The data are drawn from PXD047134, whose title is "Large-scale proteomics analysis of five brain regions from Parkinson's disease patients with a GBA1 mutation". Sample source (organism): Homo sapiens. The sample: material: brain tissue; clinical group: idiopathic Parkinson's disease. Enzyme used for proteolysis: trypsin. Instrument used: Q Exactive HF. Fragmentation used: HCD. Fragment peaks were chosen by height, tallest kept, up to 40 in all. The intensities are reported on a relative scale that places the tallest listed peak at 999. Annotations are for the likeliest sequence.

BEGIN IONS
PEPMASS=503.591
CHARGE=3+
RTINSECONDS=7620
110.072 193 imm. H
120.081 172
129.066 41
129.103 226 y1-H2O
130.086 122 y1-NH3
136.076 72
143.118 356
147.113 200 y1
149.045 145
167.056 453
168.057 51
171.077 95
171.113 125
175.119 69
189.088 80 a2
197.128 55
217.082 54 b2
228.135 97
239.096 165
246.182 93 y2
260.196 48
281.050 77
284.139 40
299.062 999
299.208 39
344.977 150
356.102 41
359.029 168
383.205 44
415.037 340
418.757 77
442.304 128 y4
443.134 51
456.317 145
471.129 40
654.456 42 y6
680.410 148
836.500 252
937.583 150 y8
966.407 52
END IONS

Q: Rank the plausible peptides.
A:
1. TDDCHPWVLPVVK	99%

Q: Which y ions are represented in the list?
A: y1, y2, y4, y6 and y8.

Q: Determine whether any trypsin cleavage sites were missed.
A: Zero missed sites.

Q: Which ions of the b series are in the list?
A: b2.

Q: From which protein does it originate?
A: Aspartate aminotransferase, cytoplasmic (GOT1, P17174), residues 43 to 55.